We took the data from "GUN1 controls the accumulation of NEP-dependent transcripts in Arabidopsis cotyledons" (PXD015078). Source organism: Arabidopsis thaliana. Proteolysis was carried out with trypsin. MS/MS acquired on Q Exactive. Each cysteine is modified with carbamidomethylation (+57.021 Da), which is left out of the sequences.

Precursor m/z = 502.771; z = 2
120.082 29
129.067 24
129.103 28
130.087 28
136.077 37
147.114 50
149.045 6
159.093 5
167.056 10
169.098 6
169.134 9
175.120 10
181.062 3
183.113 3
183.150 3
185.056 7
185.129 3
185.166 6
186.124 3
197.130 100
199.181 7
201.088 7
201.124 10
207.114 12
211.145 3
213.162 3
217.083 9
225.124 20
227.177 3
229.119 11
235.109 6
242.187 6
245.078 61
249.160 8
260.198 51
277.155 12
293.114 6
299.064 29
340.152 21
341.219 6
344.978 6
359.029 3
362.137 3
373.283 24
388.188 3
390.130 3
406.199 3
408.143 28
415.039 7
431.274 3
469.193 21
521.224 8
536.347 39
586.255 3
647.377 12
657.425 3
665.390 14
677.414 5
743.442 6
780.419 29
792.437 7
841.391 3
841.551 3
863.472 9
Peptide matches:
* [-18.0106]-EIDEYLLK | 75%
Fragment annotation:
ion	m/z
a2	197.130
internal-DE	245.078
y2	260.198
y1	147.114
y4	536.347
imm(Y)	136.077
y6	780.419
y1-NH3	130.087
y1-H2O	129.103
internal-DEY	408.143
y3	373.283
b3	340.152
b4	469.193
b2	225.124
y5	665.390
internal-YL	277.155
y5-H2O	647.377
b2-H2O	207.114
internal-ID	229.119
internal-ID-CO	201.124
internal-DE-CO	217.083
internal-IDEY	521.224
internal-YL-CO	249.160
internal-LL-CO	199.181
y2-H2O	242.187
internal-EY	293.114
internal-EYL	406.199
internal-LL	227.177
internal-EYL-H2O	388.188
internal-DEY-H2O	390.130